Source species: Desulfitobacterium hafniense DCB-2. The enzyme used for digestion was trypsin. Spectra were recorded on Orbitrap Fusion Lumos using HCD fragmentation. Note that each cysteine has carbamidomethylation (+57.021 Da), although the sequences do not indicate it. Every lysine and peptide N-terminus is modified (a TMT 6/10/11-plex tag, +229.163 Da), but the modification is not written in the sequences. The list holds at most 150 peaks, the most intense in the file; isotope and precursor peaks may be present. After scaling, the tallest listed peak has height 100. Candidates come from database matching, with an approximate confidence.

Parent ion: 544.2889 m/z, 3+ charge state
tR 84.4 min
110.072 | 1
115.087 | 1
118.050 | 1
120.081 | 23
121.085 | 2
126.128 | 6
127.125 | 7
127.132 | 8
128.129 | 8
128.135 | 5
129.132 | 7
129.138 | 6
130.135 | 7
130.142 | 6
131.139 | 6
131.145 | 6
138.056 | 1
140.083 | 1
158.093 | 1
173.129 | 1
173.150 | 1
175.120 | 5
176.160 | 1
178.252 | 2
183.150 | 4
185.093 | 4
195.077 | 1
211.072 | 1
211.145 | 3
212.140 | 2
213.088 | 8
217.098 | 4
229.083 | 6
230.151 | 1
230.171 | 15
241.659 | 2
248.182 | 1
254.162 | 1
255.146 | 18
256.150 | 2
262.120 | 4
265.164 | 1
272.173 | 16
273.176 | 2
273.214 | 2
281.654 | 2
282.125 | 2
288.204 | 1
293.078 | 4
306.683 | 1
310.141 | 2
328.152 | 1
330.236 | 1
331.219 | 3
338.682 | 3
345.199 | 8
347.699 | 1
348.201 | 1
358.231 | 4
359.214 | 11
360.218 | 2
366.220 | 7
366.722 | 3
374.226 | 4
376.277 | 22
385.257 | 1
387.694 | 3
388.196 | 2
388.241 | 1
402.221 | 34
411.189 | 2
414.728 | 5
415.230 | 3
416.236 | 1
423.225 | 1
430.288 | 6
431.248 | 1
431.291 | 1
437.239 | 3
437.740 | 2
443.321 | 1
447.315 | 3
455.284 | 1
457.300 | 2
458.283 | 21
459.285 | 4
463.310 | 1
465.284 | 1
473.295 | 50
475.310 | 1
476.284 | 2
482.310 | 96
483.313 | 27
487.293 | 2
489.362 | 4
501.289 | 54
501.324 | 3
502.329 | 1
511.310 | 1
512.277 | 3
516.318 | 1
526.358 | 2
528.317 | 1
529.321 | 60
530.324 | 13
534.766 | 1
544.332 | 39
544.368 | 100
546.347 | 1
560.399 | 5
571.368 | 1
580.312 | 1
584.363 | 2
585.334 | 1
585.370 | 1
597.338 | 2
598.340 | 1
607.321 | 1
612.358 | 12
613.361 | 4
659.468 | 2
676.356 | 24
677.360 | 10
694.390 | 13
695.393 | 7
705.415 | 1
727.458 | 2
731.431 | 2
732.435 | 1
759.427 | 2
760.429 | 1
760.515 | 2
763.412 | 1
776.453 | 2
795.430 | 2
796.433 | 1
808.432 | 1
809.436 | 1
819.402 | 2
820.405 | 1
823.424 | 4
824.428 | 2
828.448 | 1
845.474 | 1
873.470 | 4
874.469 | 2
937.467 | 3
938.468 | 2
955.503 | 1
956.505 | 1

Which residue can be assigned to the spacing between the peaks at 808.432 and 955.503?
Measured gap 147.071 versus residue mass 147.068: a match to phenylalanine (F).

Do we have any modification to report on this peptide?
Yes, the peptide has oxidation on M4.

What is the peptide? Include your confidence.
- EVAM[+15.9949]FNPDPIPR	99%

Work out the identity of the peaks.
imm. F (120.081) | imm. F isotope (121.085) | tag reporter (126.128) | tag reporter (127.125) | tag reporter (127.132) | tag reporter (128.129) | tag reporter (128.135) | tag reporter (129.132) | tag reporter (129.138) | tag reporter (130.135) | tag reporter (130.142) | tag reporter (131.139) | tag reporter (131.145) | y1-NH3 (158.093) | y1 (175.120) | internal PI-CO (183.150) | internal PD-CO (185.093) | internal PI (211.145) | internal PD (213.088) | cleaved tag (230.171) | y4^2+ (241.659) | y2-H2O (254.162) | y2-NH3 (255.146) | y2-NH3 isotope (256.150) | internal FN (262.120) | y2 (272.173) | y2 isotope (273.176) | internal PDP (310.141) | a1 (331.219) | y6^2+ (347.699) | y6^2+ isotope (348.201) | b1 (359.214) | b1 isotope (360.218) | y3 (385.257) | internal PDPI (423.225) | a2 (430.288) | a2 isotope (431.291) | b2 (458.283) | b2 isotope (459.285) | y4-NH3 (465.284) | y4 (482.310) | y4 isotope (483.313) | a3 (501.324) | a3 isotope (502.329) | b3-H2O (511.310) | b3 (529.321) | b3 isotope (530.324) | y5-NH3 (580.312) | y5 (597.338) | y5 isotope (598.340) | b4-CH4SO (612.358) | b4-CH4SO isotope (613.361) | b4 (676.356) | b4 isotope (677.360) | y6 (694.390) | y6 isotope (695.393) | b5-CH4SO (759.427) | b5-CH4SO isotope (760.429) | a5 (795.430) | a5 isotope (796.433) | y7 (808.432) | y7 isotope (809.436) | b5 (823.424) | b5 isotope (824.428) | b6-CH4SO (873.470) | b6-CH4SO isotope (874.469) | b6 (937.467) | b6 isotope (938.468) | y8 (955.503) | y8 isotope (956.505)